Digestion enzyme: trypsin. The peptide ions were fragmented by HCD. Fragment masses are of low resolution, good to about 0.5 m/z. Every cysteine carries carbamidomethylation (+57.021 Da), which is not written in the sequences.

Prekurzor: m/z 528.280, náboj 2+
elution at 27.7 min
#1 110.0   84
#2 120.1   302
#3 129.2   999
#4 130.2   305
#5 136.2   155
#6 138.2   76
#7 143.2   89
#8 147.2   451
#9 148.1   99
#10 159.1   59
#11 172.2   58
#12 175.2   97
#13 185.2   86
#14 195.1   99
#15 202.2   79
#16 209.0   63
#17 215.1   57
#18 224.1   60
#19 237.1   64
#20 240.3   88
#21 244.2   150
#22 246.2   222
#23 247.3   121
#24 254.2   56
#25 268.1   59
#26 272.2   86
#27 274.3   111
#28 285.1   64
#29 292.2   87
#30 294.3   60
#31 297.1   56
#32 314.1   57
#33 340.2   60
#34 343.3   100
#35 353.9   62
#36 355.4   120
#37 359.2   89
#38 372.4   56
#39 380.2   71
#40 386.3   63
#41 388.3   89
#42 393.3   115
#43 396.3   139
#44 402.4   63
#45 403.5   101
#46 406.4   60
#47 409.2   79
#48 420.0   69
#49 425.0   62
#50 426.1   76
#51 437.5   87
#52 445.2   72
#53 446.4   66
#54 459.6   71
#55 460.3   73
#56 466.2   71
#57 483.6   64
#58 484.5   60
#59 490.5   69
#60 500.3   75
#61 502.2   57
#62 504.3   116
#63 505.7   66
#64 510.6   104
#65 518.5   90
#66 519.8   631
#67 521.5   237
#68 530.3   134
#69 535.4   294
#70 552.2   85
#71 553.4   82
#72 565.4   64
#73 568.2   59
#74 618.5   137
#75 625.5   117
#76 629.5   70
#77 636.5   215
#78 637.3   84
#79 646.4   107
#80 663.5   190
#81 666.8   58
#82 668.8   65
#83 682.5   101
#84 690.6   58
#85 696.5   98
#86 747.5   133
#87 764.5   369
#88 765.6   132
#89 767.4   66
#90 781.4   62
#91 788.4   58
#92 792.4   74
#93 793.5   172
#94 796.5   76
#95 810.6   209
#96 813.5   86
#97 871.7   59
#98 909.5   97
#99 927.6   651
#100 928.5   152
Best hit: KYQDQFVK 99%
PTMs: none
Elemental formula: C49H74N12O14
Backbone bonds with an ion: 7 of 7
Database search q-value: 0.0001
Protein match: Dihydrolipoyllysine-residue succinyltransferase component of 2-oxoglutarate dehydrogenase complex (DR_0083, Q9RY67)
Residues: 231-238
Species: Deinococcus radiodurans
Neutral mass: 1054.545 Da
Order not shown by the fragments: none
Fragment ions: imm F = 120.1, y1-H2O = 129.2, imm Y = 136.2, y1 = 147.2, y2 = 246.2, b2-H2O = 274.3, b2 = 292.2, y3 = 393.3, b3-H2O = 402.4, p-H2O++ = 519.8, y4 = 521.5, b4 = 535.4, y5-H2O = 618.5, y5 = 636.5, b5-NH3 = 646.4, b5 = 663.5, y6-NH3 = 747.5, y6 = 764.5, y6 isotope = 765.6, b6-NH3 = 793.5, b6 = 810.6, b7 = 909.5, y7 = 927.6, y7 isotope = 928.5